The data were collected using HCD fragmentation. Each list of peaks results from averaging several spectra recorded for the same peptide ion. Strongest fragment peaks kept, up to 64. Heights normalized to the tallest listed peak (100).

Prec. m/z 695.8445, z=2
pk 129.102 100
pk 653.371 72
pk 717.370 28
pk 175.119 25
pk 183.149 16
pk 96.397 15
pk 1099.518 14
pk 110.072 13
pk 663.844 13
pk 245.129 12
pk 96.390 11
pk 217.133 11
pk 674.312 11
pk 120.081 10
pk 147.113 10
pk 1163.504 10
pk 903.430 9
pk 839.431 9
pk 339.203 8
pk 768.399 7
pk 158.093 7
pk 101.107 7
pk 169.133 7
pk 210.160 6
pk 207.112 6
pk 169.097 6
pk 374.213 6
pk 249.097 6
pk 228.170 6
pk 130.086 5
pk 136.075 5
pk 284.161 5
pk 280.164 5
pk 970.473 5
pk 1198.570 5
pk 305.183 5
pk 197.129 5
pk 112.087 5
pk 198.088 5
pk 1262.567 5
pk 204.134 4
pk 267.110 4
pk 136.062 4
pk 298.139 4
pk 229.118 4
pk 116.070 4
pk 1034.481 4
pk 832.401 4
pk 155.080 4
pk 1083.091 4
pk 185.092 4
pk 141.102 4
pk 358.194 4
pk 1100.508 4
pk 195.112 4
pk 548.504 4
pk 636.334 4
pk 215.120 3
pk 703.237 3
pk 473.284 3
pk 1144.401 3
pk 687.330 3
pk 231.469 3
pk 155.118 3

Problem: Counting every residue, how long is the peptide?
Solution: It has 12 residues.

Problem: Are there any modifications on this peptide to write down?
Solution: Affirmative: oxidation on M8.

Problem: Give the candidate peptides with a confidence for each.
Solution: KVEMADPM(ox)VAQR
Probability: 0.99
Lower-ranked matches: nothing close

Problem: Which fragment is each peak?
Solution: y6-CH4SO (653.371); y6 (717.370); y1 (175.119); y10-CH4SO (1099.518); precursor-CH4SO 2+ (663.844); b6 (674.312); y10 (1163.504); y8 (903.430); y8-CH4SO (839.431); b3-H2O (339.203); y7-CH4SO (768.399); y1-NH3 (158.093); a1 (101.107); b2-H2O (210.160); y3 (374.213); b2 (228.170); y9-CH4SO (970.473); b11-H2O (1198.570); Imm-R-NH3 (112.087); y11 (1262.567); y9 (1034.481); y7 (832.401); y10-CH4SO iso1 (1100.508); y4 (473.284); precursor-NH3 2+ (687.330)

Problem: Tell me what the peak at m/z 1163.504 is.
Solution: Peak at m/z 1163.504, assigned y10: the last 10 residues (EMADPMVAQR), charge 1+.

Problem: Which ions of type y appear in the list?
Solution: y1, y3, y4, y6, y7, y8, y9, y10 and y11.